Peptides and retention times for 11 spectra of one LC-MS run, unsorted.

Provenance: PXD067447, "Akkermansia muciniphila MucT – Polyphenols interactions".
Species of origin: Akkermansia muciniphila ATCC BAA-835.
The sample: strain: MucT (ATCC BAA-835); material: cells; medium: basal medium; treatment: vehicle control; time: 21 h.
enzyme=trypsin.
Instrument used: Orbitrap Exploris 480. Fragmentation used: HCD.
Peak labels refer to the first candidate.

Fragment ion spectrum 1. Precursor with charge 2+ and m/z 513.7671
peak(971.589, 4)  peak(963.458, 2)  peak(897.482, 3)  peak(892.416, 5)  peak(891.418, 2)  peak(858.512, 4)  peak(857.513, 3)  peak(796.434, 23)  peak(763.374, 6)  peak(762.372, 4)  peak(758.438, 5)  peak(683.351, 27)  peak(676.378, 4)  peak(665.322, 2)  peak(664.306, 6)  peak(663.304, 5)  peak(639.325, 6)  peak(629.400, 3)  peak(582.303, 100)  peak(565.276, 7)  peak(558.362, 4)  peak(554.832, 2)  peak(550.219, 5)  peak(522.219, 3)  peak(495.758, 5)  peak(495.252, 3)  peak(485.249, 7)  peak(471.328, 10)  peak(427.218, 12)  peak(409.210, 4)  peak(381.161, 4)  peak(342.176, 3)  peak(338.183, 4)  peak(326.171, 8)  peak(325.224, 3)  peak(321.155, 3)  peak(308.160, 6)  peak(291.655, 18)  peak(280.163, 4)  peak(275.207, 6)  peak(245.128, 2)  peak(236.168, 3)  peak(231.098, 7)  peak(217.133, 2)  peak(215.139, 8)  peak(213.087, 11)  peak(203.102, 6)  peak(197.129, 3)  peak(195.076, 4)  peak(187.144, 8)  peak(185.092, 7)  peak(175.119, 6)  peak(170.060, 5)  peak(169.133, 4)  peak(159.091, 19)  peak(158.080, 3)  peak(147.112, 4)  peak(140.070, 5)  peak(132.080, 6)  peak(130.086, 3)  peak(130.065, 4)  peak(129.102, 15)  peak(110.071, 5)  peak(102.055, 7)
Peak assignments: 175.119 = y1 +R, 338.183 = y2 +Y, 485.249 = y3 +F, 582.303 = y4 +P, 291.655 = y4^2+, 683.351 = y5 +T, 342.176 = y5^2+, 796.434 = y6 +L, 897.482 = y7 +T, 231.098 = b2 +ET, 321.155 = y2-NH3, 565.276 = y4-NH3, 213.087 = b2-H2O, 326.171 = b3-H2O, 427.218 = b4-H2O, 102.055 = a1, 203.102 = a2, 187.144 = int. TL-CO, 197.129 = int. TL-H2O, 215.139 = int. TL, 217.133 = int. PF-CO, 245.128 = int. PF
Potential peptides: {"ETLTPFYR": "99%"}
Apparently also in the isolation window: WGWHLVEASPVKK [z=3] - 147.112 = y1, 275.207 = y2, 471.328 = y4, 558.362 = y5, 629.400 = y6, 758.438 = y7, 857.513 = y8
RT (min): 26.6

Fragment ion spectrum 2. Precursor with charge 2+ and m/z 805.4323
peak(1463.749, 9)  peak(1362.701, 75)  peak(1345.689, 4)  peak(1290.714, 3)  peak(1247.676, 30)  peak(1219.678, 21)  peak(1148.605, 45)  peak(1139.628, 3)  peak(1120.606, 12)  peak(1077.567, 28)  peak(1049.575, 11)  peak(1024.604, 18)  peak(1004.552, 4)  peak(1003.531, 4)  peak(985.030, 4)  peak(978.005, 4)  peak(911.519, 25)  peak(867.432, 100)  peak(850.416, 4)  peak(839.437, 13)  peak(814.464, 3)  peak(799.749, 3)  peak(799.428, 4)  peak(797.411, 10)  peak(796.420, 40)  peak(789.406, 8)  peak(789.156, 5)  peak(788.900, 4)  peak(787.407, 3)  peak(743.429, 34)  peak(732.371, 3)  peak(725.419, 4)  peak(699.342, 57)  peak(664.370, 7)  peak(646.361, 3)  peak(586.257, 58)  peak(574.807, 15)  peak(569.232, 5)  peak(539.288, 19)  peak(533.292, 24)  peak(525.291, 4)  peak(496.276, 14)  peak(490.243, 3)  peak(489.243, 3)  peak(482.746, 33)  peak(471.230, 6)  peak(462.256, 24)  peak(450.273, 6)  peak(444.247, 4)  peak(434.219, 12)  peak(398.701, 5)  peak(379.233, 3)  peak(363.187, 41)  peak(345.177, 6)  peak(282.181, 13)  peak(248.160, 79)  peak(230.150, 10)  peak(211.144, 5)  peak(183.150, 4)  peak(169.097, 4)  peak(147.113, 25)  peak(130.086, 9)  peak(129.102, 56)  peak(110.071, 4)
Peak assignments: 147.113 = y1 +K, 248.160 = y2 +T, 363.187 = y3 +D, 462.256 = y4 +V, 533.292 = y5 +A, 743.429 = y7 +PL, 814.464 = y8 +A, 911.519 = y9 +P, 1024.604 = y10 +I, 1139.628 = y11 +D, 471.230 = b4, 586.257 = b5 +D, 699.342 = b6 +I, 398.701 = b7^2+ +P, 867.432 = b8 +A, 434.219 = b8^2+, 482.746 = b9^2+ +P, 1077.567 = b10 +L, 539.288 = b10^2+, 1148.605 = b11 +A, 574.807 = b11^2+, 1247.676 = b12 +V, 1362.701 = b13 +D, 1463.749 = b14 +T, 732.371 = b14^2+, 129.102 = y1-H2O, 130.086 = y1-NH3, 230.150 = y2-H2O, 345.177 = y3-H2O, 444.247 = y4-H2O, 725.419 = y7-H2O, 569.232 = b5-NH3, 839.437 = a8, 1049.575 = a10, 1120.606 = a11, 1219.678 = a12, 796.420 = p-H2O^2+, 169.097 = int. PA, 183.150 = int. IP-CO, 211.144 = int. IP, 282.181 = int. IPA, 379.233 = int. IPAP, 450.273 = int. PAPLA, 496.276 = int. PLAVD
Potential peptides: {"RANEDIPAPLAVDTK": "99%"}
RT (min): 21.6

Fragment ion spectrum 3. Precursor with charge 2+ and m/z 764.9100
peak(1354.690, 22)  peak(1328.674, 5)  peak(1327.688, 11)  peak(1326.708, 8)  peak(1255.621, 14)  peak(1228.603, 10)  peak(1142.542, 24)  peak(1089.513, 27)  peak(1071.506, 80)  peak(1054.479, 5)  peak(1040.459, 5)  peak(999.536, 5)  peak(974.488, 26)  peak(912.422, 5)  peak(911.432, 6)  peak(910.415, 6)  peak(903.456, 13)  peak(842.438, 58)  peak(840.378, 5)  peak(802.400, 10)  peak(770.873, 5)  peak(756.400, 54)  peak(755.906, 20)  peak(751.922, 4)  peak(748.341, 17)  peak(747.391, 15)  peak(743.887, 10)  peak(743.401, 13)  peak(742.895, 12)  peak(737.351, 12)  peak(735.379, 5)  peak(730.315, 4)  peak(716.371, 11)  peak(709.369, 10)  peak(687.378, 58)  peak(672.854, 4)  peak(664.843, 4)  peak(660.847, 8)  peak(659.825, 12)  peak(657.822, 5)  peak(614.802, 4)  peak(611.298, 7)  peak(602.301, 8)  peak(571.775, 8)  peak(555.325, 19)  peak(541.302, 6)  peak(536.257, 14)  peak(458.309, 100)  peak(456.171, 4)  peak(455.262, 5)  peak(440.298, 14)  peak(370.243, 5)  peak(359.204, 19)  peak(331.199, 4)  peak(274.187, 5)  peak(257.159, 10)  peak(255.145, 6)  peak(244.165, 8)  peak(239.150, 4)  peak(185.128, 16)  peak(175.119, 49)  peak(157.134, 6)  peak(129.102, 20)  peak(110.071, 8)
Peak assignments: 175.119 = y1 +R, 274.187 = y2 +V, 458.309 = y4 +AL, 687.378 = y6 +ND, 802.400 = y7 +D, 903.456 = y8 +T, 974.488 = y9 +A, 1089.513 = y10 +D, 185.128 = b2 +IA, 440.298 = b4 +VR, 555.325 = b5 +D, 842.438 = b8 +ATD, 1071.506 = b10 +ND, 536.257 = b10^2+, 1142.542 = b11 +A, 571.775 = b11^2+, 1255.621 = b12 +L, 1354.690 = b13 +V, 257.159 = y2-NH3, 370.243 = y3-NH3, 614.802 = y11-NH3^2+, 1054.479 = b10-NH3, 157.134 = a2, 1326.708 = a13, 755.906 = p-H2O^2+, 756.400 = p-NH3^2+
Potential peptides: {"IAVRDATDNDALVR": "99%"}
RT (min): 17.5

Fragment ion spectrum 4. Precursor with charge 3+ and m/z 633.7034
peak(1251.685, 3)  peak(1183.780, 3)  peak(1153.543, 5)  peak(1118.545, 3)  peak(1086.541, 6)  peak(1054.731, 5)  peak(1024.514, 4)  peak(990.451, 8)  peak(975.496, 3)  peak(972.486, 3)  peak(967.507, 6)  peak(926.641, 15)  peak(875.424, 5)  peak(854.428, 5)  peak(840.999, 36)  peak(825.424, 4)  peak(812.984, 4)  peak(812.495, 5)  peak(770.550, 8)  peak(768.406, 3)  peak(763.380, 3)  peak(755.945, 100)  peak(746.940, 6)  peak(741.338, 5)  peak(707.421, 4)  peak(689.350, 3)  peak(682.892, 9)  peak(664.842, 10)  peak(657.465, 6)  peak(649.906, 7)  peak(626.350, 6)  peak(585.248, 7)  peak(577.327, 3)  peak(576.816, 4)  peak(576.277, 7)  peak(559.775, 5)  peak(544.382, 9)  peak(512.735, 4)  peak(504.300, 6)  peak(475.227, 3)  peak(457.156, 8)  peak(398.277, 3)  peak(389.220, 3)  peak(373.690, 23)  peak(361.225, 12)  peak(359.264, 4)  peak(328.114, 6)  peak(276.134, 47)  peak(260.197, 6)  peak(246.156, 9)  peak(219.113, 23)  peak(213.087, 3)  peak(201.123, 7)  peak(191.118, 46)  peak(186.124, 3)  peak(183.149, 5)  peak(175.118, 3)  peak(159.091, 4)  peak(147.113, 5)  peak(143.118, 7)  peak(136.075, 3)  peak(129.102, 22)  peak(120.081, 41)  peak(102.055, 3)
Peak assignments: 147.113 = y1 +K, 260.197 = y2 +L, 359.264 = y3 +V, 544.382 = y5 +GK, 657.465 = y6 +I, 770.550 = y7 +L, 926.641 = y9 +GV, 1054.731 = y10 +K, 1183.780 = y11 +E, 649.906 = y12^2+ +D, 707.421 = y13^2+ +D, 755.945 = y14^2+ +P, 812.495 = y15^2+ +L, 840.999 = y16^2+ +G, 219.113 = b2 +AF, 276.134 = b3 +G, 389.220 = b4 +L, 129.102 = y1-H2O, 746.940 = y14-H2O^2+, 191.118 = a2, 361.225 = a4, 186.124 = int. KG, 213.087 = int. PD, 328.114 = int. PDD, 398.277 = int. KGVL, 457.156 = int. PDDE, 585.248 = int. PDDEK, 102.055 = immonium E, 120.081 = immonium F
Potential peptides: {"AFGLPDDEKGVLIGKVLK": "99%"}
Apparently also in the isolation window: EVLMRVDFNVPLKDGEITNDAR [z=4] - 175.118 = y1, 246.156 = y2, 475.227 = y4, 576.277 = y5, 875.424 = y8, 990.451 = y9, 1118.545 = y10
RT (min): 31.8

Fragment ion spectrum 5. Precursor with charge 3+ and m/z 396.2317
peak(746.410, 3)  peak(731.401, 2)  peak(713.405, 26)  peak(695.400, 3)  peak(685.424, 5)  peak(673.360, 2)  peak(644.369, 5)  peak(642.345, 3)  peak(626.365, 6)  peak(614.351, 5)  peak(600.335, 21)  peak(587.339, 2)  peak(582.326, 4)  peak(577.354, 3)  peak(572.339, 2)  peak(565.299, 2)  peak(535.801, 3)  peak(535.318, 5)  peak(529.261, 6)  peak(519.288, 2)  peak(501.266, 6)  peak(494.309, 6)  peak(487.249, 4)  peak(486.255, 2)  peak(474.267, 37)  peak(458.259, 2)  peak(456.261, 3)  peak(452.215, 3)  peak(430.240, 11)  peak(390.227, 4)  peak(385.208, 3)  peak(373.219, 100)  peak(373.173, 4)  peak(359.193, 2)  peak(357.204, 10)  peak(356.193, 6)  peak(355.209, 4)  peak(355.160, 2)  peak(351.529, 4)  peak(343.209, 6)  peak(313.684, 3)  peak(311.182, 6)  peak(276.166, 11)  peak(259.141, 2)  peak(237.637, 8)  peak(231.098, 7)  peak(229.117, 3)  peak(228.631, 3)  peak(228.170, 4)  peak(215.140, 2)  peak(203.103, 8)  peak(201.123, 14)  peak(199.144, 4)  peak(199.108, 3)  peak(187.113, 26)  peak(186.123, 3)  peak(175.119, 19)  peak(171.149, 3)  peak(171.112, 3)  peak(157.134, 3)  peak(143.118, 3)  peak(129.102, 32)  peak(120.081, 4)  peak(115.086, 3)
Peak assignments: 175.119 = y1 +R, 276.166 = y2 +T, 373.219 = y3 +P, 187.113 = y3^2+, 474.267 = y4 +T, 237.637 = y4^2+, 644.369 = y6 +GL, 731.401 = y7 +S, 228.170 = b2 +VK, 600.335 = b6, 456.261 = b9^2+ +LTP, 259.141 = y2-NH3, 355.209 = y3-H2O, 356.193 = y3-NH3, 228.631 = y4-H2O^2+, 626.365 = y6-H2O, 313.684 = y6-H2O^2+, 357.204 = y7-H2O^2+, 582.326 = b6-H2O, 572.339 = a6, 390.227 = p-H2O^3+, 143.118 = int. GL-CO, 171.112 = int. GL, 199.108 = int. TP, 201.123 = int. IS, 215.140 = int. LT, 229.117 = int. DI, 359.193 = int. SGLT, 373.173 = int. DISG
Potential peptides: {"VKDISGLTPTR": "98%"}
RT (min): 14.5

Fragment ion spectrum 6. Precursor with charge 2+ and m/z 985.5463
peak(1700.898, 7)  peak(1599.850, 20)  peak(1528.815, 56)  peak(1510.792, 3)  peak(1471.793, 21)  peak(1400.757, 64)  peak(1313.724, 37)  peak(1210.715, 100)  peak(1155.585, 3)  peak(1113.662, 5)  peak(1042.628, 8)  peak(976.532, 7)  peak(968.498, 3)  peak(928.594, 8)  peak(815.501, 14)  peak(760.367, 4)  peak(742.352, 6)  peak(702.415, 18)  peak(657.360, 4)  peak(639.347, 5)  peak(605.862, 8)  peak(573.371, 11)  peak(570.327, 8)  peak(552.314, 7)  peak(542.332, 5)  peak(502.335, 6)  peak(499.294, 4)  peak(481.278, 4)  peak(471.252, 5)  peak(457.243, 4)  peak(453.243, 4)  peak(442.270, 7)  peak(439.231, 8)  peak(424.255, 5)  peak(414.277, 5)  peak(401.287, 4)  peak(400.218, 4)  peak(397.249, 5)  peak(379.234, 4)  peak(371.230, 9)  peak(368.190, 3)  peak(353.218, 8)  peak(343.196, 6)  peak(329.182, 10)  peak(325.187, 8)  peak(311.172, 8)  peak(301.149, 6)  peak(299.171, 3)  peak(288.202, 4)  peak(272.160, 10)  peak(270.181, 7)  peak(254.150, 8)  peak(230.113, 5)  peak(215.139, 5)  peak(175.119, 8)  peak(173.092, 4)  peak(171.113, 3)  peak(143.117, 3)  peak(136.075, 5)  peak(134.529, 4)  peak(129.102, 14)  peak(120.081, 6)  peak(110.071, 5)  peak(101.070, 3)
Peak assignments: 175.119 = y1 +R, 288.202 = y2 +L, 401.287 = y3 +I, 502.335 = y4 +T, 573.371 = y5 +A, 702.415 = y6 +E, 815.501 = y7 +I, 928.594 = y8 +L, 1042.628 = y9 +N, 1113.662 = y10 +A, 1210.715 = y11 +P, 605.862 = y11^2+, 1313.724 = y12 +C, 1400.757 = y13 +S, 1471.793 = y14 +A, 1528.815 = y15 +G, 1599.850 = y16 +A, 1700.898 = y17 +T, 270.181 = b3 +VGI, 371.230 = b4 +T, 442.270 = b5 +A, 499.294 = b6 +G, 570.327 = b7 +A, 657.360 = b8 +S, 760.367 = b9 +C, 1155.585 = b13, 1510.792 = y15-H2O, 353.218 = b4-H2O, 424.255 = b5-H2O, 481.278 = b6-H2O, 552.314 = b7-H2O, 639.347 = b8-H2O, 742.352 = b9-H2O, 129.102 = a2, 542.332 = a7, 976.532 = p-H2O^2+, 143.117 = int. GI-CO, 171.113 = int. GI, 173.092 = int. TA, 215.139 = int. IT, 230.113 = int. TAG, 254.150 = int. GIT-H2O, 272.160 = int. GIT, 299.171 = int. ANL, 301.149 = int. TAGA, 343.196 = int. GITA
Potential peptides: {"VGITAGASCPANLIEATILR": "99%"}
RT (min): 47.4

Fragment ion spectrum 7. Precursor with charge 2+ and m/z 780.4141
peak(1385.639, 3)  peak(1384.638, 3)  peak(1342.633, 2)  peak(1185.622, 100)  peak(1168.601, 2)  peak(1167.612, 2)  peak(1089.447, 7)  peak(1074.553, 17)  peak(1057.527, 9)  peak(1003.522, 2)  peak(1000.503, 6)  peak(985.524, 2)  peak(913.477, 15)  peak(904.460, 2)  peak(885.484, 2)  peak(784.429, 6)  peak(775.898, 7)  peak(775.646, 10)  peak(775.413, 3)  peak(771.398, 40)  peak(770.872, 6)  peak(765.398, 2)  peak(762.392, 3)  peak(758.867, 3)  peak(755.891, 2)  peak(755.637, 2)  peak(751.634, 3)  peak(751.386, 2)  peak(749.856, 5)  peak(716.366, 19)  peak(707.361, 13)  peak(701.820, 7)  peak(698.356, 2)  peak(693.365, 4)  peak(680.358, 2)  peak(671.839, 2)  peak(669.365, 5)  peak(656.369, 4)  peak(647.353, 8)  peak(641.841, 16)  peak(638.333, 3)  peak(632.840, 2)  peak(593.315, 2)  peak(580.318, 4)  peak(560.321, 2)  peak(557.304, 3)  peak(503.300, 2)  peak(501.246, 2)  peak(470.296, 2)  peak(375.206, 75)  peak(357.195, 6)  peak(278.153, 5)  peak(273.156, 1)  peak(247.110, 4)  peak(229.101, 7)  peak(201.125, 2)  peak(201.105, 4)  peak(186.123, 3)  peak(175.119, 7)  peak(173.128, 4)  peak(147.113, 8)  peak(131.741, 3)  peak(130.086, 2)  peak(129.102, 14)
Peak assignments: 147.113 = y1 +K, 278.153 = y2 +M, 375.206 = y3 +P, 503.300 = y4 +K, 560.321 = y5 +G, 647.353 = y6 +S, 904.460 = y8 +QE, 1003.522 = y9 +V, 580.318 = y10^2+ +R, 680.358 = y12^2+ +AE, 201.125 = b2 +SL, 557.304 = b5 +AER, 656.369 = b6 +V, 784.429 = b7 +Q, 913.477 = b8 +E, 1000.503 = b9 +S, 1057.527 = b10 +G, 1185.622 = b11 +K, 593.315 = b11^2+, 641.841 = b12^2+ +P, 707.361 = b13^2+ +M, 129.102 = y1-H2O, 130.086 = y1-NH3, 357.195 = y3-H2O, 985.524 = y9-H2O, 671.839 = y12-NH3^2+, 1167.612 = b11-H2O, 1168.601 = b11-NH3, 632.840 = b12-H2O^2+, 698.356 = b13-H2O^2+, 173.128 = a2, 885.484 = a8, 186.123 = int. GK, 201.105 = int. PM-CO, 229.101 = int. PM, 273.156 = int. SGK
Potential peptides: {"SLAERVQESGKPMK": "99%"}
RT (min): 11.5

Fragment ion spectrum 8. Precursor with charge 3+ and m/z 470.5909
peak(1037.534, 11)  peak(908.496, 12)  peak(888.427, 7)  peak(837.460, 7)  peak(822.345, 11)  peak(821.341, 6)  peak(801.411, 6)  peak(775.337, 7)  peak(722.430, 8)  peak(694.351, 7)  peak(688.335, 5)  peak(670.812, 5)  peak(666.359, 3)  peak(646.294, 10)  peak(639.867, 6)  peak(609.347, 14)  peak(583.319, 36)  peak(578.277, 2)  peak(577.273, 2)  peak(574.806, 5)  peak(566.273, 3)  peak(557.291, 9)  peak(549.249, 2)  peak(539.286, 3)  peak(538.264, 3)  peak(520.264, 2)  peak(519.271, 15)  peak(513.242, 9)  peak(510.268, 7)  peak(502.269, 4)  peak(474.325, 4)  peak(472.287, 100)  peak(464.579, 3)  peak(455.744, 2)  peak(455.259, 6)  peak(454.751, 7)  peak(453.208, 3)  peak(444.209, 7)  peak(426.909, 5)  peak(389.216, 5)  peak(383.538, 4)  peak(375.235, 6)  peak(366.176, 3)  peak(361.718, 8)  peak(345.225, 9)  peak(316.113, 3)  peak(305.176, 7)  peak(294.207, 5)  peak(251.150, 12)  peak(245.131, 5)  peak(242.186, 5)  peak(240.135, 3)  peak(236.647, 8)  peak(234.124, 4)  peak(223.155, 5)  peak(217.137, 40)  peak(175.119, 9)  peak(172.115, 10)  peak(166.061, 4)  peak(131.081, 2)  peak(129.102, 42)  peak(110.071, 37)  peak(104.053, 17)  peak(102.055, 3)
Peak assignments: 175.119 = y1 +R, 375.235 = y3 +SL, 472.287 = y4 +P, 236.647 = y4^2+, 609.347 = y5 +H, 305.176 = y5^2+, 722.430 = y6 +L, 361.718 = y6^2+, 837.460 = y7 +D, 908.496 = y8 +A, 454.751 = y8^2+, 1037.534 = y9 +E, 519.271 = y9^2+, 583.319 = y10^2+ +K, 389.216 = y10^3+, 639.867 = y11^2+ +L, 426.909 = y11^3+, 245.131 = b2 +ML, 502.269 = b4 +KE, 688.335 = b6 +AD, 801.411 = b7 +L, 455.259 = y4-NH3, 510.268 = y9-H2O^2+, 574.806 = y10-NH3^2+, 217.137 = a2, 223.155 = int. LH-CO, 242.186 = int. LK, 251.150 = int. LH, 316.113 = int. EAD, 366.176 = int. DLH, 444.209 = int. KEAD, 102.055 = immonium E, 104.053 = immonium M, 110.071 = immonium H
Potential peptides: {"MLKEADLHPSLR": "99%"}
RT (min): 17.6

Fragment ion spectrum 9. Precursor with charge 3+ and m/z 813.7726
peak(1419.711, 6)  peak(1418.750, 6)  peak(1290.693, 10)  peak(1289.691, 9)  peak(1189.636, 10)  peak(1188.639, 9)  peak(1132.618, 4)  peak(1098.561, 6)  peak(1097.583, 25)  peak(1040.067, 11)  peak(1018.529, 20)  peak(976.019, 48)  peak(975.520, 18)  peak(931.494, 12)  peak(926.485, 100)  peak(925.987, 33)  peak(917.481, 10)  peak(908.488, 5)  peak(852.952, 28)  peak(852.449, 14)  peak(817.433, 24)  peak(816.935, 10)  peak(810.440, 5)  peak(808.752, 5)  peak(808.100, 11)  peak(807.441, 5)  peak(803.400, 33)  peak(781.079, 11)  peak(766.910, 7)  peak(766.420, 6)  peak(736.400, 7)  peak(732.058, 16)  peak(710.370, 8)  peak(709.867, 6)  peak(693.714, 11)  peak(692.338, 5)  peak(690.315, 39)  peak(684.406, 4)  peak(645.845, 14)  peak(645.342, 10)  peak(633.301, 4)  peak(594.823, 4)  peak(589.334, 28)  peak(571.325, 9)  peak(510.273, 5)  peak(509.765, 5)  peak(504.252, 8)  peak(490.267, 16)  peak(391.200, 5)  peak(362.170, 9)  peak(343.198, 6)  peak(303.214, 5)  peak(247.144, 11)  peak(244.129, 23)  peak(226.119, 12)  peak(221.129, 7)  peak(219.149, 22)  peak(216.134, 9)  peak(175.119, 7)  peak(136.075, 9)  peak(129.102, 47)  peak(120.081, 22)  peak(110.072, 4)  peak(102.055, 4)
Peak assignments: 175.119 = y1 +R, 504.252 = y5, 633.301 = y6 +E, 690.315 = y7 +G, 803.400 = y8 +L, 931.494 = y9 +K, 1018.529 = y10 +S, 509.765 = y10^2+, 1188.639 = y12 +GL, 594.823 = y12^2+, 1289.691 = y13 +T, 645.342 = y13^2+, 1418.750 = y14 +E, 709.867 = y14^2+, 766.420 = y15^2+ +L, 816.935 = y16^2+ +T, 852.449 = y17^2+ +A, 925.987 = y18^2+ +F, 975.520 = y19^2+ +V, 247.144 = b2 +VF, 362.170 = b3 +D, 490.267 = b4 +K, 589.334 = b5 +V, 736.400 = b6 +F, 807.441 = b7 +A, 908.488 = b8 +T, 1097.583 = b21^2+, 917.481 = y18-NH3^2+, 571.325 = b5-H2O, 1132.618 = b10-H2O, 1290.693 = b12-H2O, 645.845 = b12-H2O^2+, 810.440 = b15-NH3^2+, 219.149 = a2, 808.100 = p-NH3^3+, 216.134 = int. SK, 244.129 = int. DK, 343.198 = int. DKV, 391.200 = int. FDK, 102.055 = immonium E, 120.081 = immonium F, 710.370 = y14^2+ M+1, 852.952 = y17^2+ M+1, 1189.636 = y12 M+1
Potential peptides: {"VFDKVFATLETGLSKLGENSGAR": "99%"}
RT (min): 45.0

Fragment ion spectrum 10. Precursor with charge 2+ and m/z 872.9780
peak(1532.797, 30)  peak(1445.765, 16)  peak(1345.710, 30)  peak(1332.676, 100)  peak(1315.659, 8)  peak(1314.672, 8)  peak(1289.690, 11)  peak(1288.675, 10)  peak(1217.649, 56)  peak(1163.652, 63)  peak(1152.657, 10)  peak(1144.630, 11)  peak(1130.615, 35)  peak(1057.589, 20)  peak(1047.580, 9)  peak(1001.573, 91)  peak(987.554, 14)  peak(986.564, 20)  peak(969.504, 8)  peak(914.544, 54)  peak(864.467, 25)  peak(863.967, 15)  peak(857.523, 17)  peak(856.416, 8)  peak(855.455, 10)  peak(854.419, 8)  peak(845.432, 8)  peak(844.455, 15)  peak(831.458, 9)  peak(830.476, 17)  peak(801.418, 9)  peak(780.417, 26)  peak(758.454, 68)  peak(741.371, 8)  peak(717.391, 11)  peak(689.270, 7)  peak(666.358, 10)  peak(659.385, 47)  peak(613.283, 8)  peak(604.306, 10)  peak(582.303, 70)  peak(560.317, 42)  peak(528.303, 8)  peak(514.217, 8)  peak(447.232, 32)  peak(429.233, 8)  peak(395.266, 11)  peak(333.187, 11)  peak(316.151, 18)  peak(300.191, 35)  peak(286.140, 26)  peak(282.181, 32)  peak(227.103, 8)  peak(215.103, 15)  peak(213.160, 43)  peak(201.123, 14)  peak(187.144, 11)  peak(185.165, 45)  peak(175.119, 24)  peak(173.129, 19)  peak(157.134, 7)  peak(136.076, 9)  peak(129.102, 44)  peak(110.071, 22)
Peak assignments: 175.119 = y1 +R, 333.187 = y3 +TG, 447.232 = y4 +N, 560.317 = y5 +L, 659.385 = y6 +V, 758.454 = y7 +V, 857.523 = y8 +V, 914.544 = y9 +G, 1001.573 = y10 +S, 1130.615 = y11 +E, 1217.649 = y12 +S, 1332.676 = y13 +D, 1445.765 = y14 +I, 1532.797 = y15 +S, 213.160 = b2 +VL, 300.191 = b3 +S, 528.303 = b5 +ID, 1314.672 = y13-H2O, 1315.659 = y13-NH3, 282.181 = b3-H2O, 395.266 = b4-H2O, 185.165 = a2, 863.967 = p-H2O^2+, 864.467 = p-NH3^2+, 173.129 = int. LS-CO, 201.123 = int. LS, 316.151 = int. SID, 429.233 = int. LSID
Potential peptides: {"VLSIDSESGVVVLNTGR": "99%"}
RT (min): 31.4

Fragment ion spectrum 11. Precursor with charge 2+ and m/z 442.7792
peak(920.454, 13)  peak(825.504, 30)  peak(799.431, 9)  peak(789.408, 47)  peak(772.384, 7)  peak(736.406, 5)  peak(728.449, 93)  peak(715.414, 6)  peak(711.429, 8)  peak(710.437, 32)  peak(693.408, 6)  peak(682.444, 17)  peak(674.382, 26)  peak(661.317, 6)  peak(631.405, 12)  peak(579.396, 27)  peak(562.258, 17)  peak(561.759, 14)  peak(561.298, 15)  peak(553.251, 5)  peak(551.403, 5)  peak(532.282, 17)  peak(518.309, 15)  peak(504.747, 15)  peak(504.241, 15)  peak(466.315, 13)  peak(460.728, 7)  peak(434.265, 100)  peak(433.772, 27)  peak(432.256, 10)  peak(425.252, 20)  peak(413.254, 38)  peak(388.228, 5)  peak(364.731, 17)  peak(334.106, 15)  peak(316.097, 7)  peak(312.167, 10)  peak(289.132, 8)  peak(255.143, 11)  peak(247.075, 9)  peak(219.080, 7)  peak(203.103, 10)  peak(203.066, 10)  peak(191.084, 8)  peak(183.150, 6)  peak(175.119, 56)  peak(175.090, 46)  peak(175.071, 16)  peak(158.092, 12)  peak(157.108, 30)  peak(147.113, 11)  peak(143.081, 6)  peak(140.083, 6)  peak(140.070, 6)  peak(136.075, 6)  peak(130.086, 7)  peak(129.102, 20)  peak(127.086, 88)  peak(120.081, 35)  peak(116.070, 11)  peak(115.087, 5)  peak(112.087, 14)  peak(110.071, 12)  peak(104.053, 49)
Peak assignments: 175.119 = y1 +R, 518.309 = y4 +VLM, 631.405 = y5 +I, 728.449 = y6 +P, 364.731 = y6^2+, 466.315 = b4, 579.396 = b5 +L, 710.437 = b6 +M, 157.108 = y1-H2O, 158.092 = y1-NH3, 289.132 = y2-NH3, 711.429 = y6-NH3, 693.408 = b6-NH3, 551.403 = a5, 682.444 = a6, 433.772 = p-H2O^2+, 434.265 = p-NH3^2+, 104.053 = immonium M, 112.087 = immonium R-NH3
Potential peptides: {"RPIVLMR": "99%"}
Apparently also in the isolation window: AMDSMDLEREK [z=3] - 147.113 = y1, 432.256 = y3, 561.298 = y4, 674.382 = y5, 789.408 = y6, 920.454 = y7
RT (min): 15.9